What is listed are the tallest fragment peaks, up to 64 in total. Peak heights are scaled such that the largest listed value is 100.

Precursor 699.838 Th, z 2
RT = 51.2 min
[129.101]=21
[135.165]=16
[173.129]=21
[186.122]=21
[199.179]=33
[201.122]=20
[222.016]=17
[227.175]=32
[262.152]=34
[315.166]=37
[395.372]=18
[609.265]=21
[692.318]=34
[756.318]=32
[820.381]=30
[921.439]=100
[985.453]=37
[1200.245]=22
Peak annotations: 262.152 [y(2)]; 609.265 [y(5)]; 985.453 [y(8)]; 201.122 [b(2)]; 315.166 [b(3)]; 921.439 [y(8)-CH4SO]; 173.129 [a(2)]
Potential peptides:
1) LSNVTQFM[+15.9949]AESR | 0.90
Chemical formula: C58H95N17O21S
Calculated mass: 1397.6609 Da
Intensity explained: 49%
Precursor neutral mass: 1397.661 Da

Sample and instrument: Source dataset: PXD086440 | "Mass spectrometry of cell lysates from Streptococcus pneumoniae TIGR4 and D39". Organisms in this study: Streptococcus pneumoniae TIGR4 and Streptococcus pneumoniae D39. The sample: strain: D39; genotype: wild type; material: cell lysate; extract: size-exclusion fractions 4-5, >10 kDa, SDS-PAGE band. The protease used was trypsin. The data come from Q Exactive HF.